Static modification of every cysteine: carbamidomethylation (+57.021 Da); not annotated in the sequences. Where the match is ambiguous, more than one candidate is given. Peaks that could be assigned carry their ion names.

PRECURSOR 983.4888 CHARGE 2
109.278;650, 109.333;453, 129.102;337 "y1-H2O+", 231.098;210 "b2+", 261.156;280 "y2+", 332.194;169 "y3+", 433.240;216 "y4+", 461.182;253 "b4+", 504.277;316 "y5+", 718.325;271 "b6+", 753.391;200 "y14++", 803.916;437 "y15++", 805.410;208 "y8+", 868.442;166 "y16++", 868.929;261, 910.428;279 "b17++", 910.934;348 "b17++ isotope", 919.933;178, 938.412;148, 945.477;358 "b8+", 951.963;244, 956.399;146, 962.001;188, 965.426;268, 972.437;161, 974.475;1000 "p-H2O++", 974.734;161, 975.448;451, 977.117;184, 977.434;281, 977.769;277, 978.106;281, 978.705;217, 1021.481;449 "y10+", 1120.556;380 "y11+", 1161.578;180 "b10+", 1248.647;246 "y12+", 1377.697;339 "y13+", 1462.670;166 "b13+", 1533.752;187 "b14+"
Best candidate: TEETKEKVSETAEATANK
Probability correct: 90%
Competing matches: none in contention
Modifications: none; Monoisotopic mass: 1964.9538 Da; Precursor error: +4.7 ppm; Bond coverage: 13 of 17; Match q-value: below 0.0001; Observed mass: 1964.963 Da; Residues the ladder does not order: T1-E2, S9-E10, T11-E13

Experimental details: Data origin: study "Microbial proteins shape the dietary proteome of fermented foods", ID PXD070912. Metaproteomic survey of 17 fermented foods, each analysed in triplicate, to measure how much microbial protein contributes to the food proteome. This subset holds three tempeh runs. The sample: material: tempeh; extract: SDS lysate, S-Trap tryptic peptides. Digestion of the proteins employed trypsin. Run on Orbitrap Exploris 480, fragmented with HCD.